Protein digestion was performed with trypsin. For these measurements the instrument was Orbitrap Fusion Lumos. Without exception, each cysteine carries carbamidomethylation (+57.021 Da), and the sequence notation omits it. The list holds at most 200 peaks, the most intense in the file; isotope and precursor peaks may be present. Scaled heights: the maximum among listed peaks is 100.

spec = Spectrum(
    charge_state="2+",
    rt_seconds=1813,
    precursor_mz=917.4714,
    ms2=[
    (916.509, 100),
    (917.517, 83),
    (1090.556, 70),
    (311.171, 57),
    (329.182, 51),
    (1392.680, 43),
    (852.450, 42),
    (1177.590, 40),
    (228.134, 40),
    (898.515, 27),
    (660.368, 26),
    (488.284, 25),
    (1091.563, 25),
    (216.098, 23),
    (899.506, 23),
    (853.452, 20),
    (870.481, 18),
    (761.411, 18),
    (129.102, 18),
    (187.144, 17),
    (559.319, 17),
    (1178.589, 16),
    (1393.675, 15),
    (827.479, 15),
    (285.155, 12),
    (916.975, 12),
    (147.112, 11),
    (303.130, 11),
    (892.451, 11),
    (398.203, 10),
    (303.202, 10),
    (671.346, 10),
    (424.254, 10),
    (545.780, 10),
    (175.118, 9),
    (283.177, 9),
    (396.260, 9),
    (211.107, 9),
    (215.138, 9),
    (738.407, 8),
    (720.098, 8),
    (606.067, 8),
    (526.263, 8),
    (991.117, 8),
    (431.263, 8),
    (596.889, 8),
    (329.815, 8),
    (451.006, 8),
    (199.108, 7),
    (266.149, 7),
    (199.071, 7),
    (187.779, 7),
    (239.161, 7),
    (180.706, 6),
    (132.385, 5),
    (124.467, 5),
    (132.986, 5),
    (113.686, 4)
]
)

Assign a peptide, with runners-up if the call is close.
INTISQSPTMTTAGQGVK (very high, 99%)

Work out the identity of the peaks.
y11: 1090.556
b3-H2O: 311.171
b3: 329.182
y14: 1392.680
y12: 1177.590
b2: 228.134
y7: 660.368
y5: 488.284
y11 13C: 1091.563
internal NT: 216.098
y8: 761.411
y1-H2O: 129.102
internal TI-CO: 187.144
y6: 559.319
y12 13C: 1178.589
y14 13C: 1393.675
internal QGV: 285.155
y1: 147.112
internal SQS: 303.130
y9: 892.451
y3: 303.202
b4-H2O: 424.254
y11^2+: 545.780
b2-NH3: 211.107
internal TI: 215.138
y4: 431.263
internal PT: 199.108

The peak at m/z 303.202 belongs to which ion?
The ion y3 accounts for m/z 303.202: the last 3 residues (GVK), charge 1+.

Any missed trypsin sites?
There are none.

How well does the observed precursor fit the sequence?
The error is -1.1 ppm relative to the theoretical m/z of 917.4724.

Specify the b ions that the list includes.
b2 and b3.